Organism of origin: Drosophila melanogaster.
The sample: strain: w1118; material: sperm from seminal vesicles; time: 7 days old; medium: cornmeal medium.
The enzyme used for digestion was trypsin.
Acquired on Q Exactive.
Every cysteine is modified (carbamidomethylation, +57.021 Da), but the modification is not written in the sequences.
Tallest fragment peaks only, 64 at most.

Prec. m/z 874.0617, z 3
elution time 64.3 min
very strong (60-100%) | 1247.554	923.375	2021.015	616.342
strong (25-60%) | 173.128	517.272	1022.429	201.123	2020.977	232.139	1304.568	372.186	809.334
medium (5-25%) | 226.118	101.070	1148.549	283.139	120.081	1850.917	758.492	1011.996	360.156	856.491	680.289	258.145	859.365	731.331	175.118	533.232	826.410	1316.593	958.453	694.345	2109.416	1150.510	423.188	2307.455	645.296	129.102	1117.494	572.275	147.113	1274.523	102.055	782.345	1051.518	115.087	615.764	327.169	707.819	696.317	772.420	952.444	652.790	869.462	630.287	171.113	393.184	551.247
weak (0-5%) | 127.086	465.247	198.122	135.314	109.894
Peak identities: 101.070 (immonium Q); 102.055 (immonium E); 120.081 (immonium F); 129.102 (y1-H2O+); 147.113 (y1+); 173.128 (a2+); 198.122 (PQ-CO internal); 201.123 (b2+); 226.118 (PQ internal); 258.145 (b3+); 283.139 (QGP internal); 360.156 (PFD internal); 372.186 (b4+); 423.188 (y3+); 533.232 (y4-H2O+); 551.247 (y4+); 615.764 (y10-NH3++); 652.790 (y11++); 680.289 (y5+); 707.819 (y12-H2O++); 731.331 (b7+); 809.334 (y6+); 826.410 (b8-H2O+); 923.375 (y7+); 958.453 (b9+); 1022.429 (y8+); 1150.510 (y9+); 1247.554 (y10+); 1304.568 (y11+); 1316.593 (b12+)
First choice: TVGNPFDLNTEQGPQVNEEQM[+15.9949]EK
Posterior probability: 99%
Mass error: -4.8 ppm | Share of listed intensity explained: 55% | Backbone bonds with an ion: 15 of 22 | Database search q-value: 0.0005